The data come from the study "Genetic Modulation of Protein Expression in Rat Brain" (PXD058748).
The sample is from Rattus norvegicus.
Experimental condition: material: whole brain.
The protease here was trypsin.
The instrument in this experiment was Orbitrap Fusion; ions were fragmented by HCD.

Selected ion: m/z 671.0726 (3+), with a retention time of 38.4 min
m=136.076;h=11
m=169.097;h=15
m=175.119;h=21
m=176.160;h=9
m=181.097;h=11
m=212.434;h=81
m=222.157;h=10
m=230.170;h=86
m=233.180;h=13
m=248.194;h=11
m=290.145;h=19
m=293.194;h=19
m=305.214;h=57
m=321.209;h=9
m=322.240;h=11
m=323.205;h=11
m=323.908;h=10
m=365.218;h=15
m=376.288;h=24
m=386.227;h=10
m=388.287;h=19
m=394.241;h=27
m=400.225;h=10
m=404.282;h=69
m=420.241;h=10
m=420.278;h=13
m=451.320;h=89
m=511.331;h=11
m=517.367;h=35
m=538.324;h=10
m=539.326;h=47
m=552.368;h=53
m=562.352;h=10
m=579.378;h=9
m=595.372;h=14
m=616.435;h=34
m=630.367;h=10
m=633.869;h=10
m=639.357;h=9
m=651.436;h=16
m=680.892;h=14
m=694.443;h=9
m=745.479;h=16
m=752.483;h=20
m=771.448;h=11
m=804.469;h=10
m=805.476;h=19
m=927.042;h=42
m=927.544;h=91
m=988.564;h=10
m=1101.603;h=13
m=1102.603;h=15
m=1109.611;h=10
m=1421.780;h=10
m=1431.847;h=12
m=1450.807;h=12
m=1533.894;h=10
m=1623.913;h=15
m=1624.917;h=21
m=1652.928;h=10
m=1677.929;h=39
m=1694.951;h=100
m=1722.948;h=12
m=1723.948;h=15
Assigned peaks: 451.32 [y1 +K[TMTpro]] | 552.37 [y2 +T] | 651.44 [y3 +V] | 752.48 [y4 +T] | 633.87 [y9++] | 804.47 [y12++ +LVE] | 404.28 [b1 +[TMTpro]-V] | 517.37 [b2 +L] | 616.44 [b3 +V] | 745.48 [b4 +E] | 630.37 [b9++] | 680.89 [b10++ +T] | 376.29 [a1] | 305.21 [tag ion]
Candidate: [TMTpro]-VLVERSAAETVTK[TMTpro] (0.99)
Chemical formula: C76[13C]14H157N19[15N]4O27
Monoisotopic mass: 2010.1970 Da
Cleavages seen: 8 of 12
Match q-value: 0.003
Organism: Rattus norvegicus
Order not shown by the fragments: R5-E9